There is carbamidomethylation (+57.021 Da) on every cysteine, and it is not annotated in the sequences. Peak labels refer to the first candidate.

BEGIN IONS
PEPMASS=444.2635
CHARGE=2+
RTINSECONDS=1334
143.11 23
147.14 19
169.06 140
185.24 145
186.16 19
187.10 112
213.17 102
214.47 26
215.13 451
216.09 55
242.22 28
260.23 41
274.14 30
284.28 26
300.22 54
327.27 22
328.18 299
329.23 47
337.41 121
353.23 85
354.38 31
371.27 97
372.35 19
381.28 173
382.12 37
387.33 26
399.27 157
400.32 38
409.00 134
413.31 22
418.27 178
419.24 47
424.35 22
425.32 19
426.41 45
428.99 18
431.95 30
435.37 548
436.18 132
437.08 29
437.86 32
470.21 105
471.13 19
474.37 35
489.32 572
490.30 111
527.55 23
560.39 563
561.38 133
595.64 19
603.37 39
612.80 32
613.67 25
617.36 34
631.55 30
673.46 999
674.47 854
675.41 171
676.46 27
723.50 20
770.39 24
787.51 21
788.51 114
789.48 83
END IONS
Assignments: 147.14 y(1), 187.10 a(2), 215.13 b(2), 242.22 y(2)-H2O, 260.23 y(2), 300.22 a(3), 328.18 b(3), 337.41 y(7)++, 371.27 a(4), 381.28 b(4)-H2O, 382.12 b(4)-H2O isotope, 399.27 b(4), 418.27 y(4), 419.24 y(4) isotope, 435.37 precursor-H2O++, 470.21 b(5), 471.13 b(5) isotope, 489.32 y(5), 490.30 y(5) isotope, 560.39 y(6), 561.38 y(6) isotope, 673.46 y(7), 723.50 b(8)-H2O, 770.39 y(8)-H2O, 788.51 y(8)
Leading candidate: VDLAAGTIK, 99%
Modified residues: none | Explained intensity: 65% | Bond coverage: 7 of 8 | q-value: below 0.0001 | Protein: Aldehyde ferredoxin oxidoreductase (B2M23_16025, A0AAC9W3R8) | Protein positions: 11-19 | Taxon: Eubacterium limosum | Neutral mass: 886.512 Da | Residues the ladder does not order: G6-T7

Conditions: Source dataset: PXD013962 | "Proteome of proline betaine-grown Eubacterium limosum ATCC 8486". Sample source (organism): Eubacterium limosum. Anaerobic cultures harvested at OD600 0.45; cryogrinding, RIPA and urea/thiourea lysis, TCA precipitation, trypsin digestion; 2D LC (high-pH C18, 8 fractions, then low-pH C18) on Orbitrap Fusion with CID/ETD ion-trap MS2. Experimental condition: strain: ATCC 8486; material: cells; medium: defined medium with 50 mM proline betaine; treatment: growth substrate proline betaine. Proteolysis: trypsin. The experiment used Orbitrap Fusion as its mass spectrometer. MS2 resolution: low (0.5 m/z tolerance).